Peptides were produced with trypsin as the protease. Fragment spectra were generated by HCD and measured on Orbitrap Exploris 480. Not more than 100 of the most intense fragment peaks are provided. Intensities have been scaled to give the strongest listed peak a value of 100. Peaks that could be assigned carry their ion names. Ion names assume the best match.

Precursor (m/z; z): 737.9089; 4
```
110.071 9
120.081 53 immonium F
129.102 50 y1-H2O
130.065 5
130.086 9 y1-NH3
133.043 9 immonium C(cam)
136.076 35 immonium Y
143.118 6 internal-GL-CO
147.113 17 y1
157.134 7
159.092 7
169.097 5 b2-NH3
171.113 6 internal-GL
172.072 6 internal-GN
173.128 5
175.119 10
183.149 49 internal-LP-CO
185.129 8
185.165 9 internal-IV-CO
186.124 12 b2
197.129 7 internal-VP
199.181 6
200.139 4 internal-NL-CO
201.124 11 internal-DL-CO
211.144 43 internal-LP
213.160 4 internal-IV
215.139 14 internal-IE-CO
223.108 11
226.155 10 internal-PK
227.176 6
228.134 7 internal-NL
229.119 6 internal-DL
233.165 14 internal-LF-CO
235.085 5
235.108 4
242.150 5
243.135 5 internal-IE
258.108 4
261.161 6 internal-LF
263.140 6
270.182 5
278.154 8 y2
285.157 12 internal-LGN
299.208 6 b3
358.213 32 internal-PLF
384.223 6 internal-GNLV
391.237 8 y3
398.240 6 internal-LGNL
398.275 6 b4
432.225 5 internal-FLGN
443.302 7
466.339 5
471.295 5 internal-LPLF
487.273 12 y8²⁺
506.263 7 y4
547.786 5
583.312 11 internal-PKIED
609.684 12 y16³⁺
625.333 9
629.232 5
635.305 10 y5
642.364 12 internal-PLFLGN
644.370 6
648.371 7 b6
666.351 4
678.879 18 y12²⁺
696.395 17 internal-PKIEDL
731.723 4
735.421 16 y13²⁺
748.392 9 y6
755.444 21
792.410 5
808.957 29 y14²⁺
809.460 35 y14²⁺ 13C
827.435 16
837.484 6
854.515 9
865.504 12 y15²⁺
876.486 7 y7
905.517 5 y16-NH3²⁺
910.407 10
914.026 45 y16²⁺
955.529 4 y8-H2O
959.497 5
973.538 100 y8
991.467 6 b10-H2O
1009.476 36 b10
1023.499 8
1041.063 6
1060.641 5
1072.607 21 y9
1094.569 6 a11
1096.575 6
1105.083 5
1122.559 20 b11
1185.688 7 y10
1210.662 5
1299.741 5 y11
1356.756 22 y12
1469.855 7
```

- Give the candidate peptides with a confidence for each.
  #1 GKIVSYGSC[Carbamidomethyl]GLPLFLGNLVPKIEDLMK (99%)

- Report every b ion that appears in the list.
  b2, b3, b4, b6, b10 and b11.

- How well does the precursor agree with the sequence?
  From the calculated m/z, 737.9052, an error of +5.1 ppm follows.

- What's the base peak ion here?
  The signal at m/z 973.538 corresponds to y8, namely the last 8 residues (PKIEDLMK), charge 1+.